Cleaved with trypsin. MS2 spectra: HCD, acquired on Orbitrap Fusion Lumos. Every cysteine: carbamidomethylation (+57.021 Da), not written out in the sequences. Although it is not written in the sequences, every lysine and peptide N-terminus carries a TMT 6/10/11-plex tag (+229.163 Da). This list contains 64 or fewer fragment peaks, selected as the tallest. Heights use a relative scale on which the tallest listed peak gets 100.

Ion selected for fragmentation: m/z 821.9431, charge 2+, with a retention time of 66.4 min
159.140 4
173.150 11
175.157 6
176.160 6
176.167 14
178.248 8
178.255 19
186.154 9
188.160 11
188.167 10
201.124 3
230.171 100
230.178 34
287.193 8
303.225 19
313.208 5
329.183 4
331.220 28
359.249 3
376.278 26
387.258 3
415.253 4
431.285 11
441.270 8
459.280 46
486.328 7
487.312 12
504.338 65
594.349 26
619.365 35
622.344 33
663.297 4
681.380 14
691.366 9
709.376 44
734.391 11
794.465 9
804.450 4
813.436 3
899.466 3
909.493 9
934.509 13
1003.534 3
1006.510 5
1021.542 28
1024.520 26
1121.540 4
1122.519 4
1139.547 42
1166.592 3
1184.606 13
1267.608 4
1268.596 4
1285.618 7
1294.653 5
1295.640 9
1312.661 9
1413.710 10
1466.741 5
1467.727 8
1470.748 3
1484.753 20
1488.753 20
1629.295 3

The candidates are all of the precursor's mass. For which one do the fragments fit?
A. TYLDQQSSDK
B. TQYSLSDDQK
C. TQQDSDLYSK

Chosen: B (TQYSLSDDQK).

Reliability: near certain, 99%
Identified fragments:
201.124 internal-SL
230.171 tag ion
303.225 a1
331.220 b1
359.249 y1-NH3
376.278 y1
431.285 a2
441.270 b2-H2O
459.280 b2
486.328 y2-H2O
487.312 y2-NH3
504.338 y2
594.349 a3
619.365 y3
622.344 b3
681.380 a4
691.366 b4-H2O
709.376 b4
734.391 y4
804.450 b5-H2O
813.436 precursor-NH3++
909.493 b6
934.509 y6
1003.534 y7-H2O
1006.510 b7-H2O
1021.542 y7
1024.520 b7
1121.540 b8-H2O
1122.519 b8-NH3
1139.547 b8
1166.592 y8-H2O
1184.606 y8
1267.608 b9
1294.653 y9-H2O
1295.640 y9-NH3
1312.661 y9